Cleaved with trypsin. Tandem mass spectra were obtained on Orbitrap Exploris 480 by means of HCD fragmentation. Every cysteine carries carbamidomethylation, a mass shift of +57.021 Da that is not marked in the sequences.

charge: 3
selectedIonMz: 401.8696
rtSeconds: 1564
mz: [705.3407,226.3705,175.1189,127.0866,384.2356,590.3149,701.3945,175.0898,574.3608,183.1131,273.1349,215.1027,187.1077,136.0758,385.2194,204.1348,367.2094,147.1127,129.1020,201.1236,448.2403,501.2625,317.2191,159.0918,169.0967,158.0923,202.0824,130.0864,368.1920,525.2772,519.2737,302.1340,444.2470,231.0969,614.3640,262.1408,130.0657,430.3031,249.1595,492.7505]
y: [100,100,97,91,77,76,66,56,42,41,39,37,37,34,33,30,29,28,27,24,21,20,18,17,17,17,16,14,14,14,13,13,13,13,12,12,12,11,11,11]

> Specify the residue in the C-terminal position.
K (lysine).

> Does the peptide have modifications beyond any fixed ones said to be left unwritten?
Negative.

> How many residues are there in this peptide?
Its length is 10 residues.

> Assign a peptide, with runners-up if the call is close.
AMNWSVRPDK (confidence 0.99)

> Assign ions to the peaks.
129.1020: y1-H2O | 130.0864: y1-NH3 | 147.1127: y1 | 159.0918: Imm-W | 175.0898: a2 | 262.1408: y2 | 444.2470: y7 2+ | 492.7505: y8-NH3 2+ | 501.2625: y8 2+ | 614.3640: y5 | 701.3945: y6

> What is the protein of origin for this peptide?
DDB1- and CUL4-associated factor 7 (DCAF7, P61962), residues 21 to 30.

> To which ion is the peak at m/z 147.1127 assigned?
The m/z 147.1127 peak is y1, meaning the last residue (K), charge 1+.